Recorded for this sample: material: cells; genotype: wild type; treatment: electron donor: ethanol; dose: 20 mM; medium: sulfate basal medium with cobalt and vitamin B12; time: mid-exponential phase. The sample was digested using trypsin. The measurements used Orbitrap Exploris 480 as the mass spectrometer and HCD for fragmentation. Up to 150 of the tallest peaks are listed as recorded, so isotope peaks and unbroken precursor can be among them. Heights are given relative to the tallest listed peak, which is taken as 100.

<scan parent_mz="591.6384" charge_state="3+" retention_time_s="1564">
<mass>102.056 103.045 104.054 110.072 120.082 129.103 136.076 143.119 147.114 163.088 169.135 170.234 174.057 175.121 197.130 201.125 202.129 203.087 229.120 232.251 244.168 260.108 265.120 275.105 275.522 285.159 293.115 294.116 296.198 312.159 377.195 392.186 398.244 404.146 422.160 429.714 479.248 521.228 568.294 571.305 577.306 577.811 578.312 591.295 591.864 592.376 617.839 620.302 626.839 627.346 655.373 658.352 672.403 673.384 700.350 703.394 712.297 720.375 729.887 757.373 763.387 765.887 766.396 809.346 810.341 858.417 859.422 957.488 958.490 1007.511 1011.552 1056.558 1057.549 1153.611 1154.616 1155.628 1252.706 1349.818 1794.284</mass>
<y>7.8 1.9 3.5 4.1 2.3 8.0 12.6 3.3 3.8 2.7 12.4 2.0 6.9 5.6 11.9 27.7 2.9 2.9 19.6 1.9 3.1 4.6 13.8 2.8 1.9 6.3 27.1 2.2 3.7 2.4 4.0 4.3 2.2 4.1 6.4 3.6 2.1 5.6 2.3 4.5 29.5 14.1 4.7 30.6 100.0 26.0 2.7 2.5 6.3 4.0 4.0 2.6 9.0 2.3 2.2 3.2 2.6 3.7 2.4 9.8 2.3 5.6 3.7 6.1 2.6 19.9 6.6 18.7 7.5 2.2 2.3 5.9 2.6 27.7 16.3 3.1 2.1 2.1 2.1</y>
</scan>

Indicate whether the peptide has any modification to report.
None.

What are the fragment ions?
147.114 -> y1 +K | 571.305 -> y4 +HWT | 700.350 -> y5 +E | 757.373 -> y6 +G | 858.417 -> y7 +T | 429.714 -> y7^2+ | 957.488 -> y8 +V | 479.248 -> y8^2+ | 1056.558 -> y9 +V | 1153.611 -> y10 +P | 577.306 -> y10^2+ | 626.839 -> y11^2+ +V | 229.120 -> b2 +VE | 392.186 -> b3 +Y | 521.228 -> b4 +E | 620.302 -> b5 +V | 129.103 -> y1-H2O | 617.839 -> y11-H2O^2+ | 201.125 -> a2 | 169.135 -> VP-CO internal | 197.130 -> VP internal | 265.120 -> EY-CO internal | 275.105 -> EY-H2O internal | 293.115 -> EY internal | 296.198 -> VPV internal | 404.146 -> EYE-H2O internal | 422.160 -> EYE internal | 102.056 -> immonium E | 110.072 -> immonium H | 136.076 -> immonium Y | 202.129 -> a2 M+1 | 294.116 -> EY internal M+1 | 577.811 -> y10^2+ M+1 | 578.312 -> y10^2+ M+2 | 627.346 -> y11^2+ M+1 | 859.422 -> y7 M+1 | 958.490 -> y8 M+1 | 1154.616 -> y10 M+1 | 1155.628 -> y10 M+2

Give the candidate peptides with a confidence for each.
{"VEYEVPVVTGEHWTK": "99%"}

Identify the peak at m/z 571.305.
The ion observed at m/z 571.305 is y4. It represents the last 4 residues (HWTK), charge 1+.

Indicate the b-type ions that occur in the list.
b2, b3, b4 and b5.

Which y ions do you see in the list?
y1, y4, y5, y6, y7, y8, y9, y10 and y11.

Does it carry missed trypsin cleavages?
No.